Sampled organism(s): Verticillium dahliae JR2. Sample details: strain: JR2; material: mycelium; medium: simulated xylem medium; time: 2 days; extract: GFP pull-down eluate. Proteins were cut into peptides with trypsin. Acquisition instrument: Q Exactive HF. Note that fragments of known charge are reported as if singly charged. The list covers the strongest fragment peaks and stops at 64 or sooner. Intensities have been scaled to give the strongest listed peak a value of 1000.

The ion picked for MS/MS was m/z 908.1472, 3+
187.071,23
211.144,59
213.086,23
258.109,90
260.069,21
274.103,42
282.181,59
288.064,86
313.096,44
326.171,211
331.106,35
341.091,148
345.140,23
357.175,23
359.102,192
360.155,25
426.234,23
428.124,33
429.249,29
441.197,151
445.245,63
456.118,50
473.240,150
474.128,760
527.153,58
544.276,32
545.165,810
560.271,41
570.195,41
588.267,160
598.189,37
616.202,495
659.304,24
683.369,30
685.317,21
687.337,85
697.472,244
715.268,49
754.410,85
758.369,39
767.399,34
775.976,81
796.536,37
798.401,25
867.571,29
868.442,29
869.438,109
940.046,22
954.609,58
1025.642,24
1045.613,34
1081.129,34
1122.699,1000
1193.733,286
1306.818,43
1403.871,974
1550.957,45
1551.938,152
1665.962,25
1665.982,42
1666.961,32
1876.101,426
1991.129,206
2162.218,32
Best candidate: C[Carbamidomethyl]GSADAAVDPIDFPIAPASAVPIALKR, probability 99%
Modifications: carbamidomethylation on C1
Mass error: +1.4 ppm
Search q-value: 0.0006
Observed mass: 2721.420 Da
Cleavage: one end was not made by the enzyme
Order not shown by the fragments: C1-A6, P10-I11, P22-R27
Fragment annotation:
y6 697.472
y7 796.536
y8 867.571
y9 954.609
y10 1025.642
y11 1122.699
y12 1193.733
y13 1306.818
y14 1403.871
y15 1550.957
y15++ 775.976
y16 1665.962
y18 1876.101
y19 1991.129
y20++ 1045.613
y21++ 1081.129
int(AD) 187.071
int(PI) 211.144
int(DP) 213.086
int(ADA) 258.109
int(SAD) 274.103
int(PIA) 282.181
int(DPI) 326.171
int(SADA) 345.140
int(DAAV) 357.175
int(DFP) 360.155
int(PASAV) 426.234
int(FPIA) 429.249
int(DPID) 441.197
int(PIDF) 473.240
y16 isotope 1666.961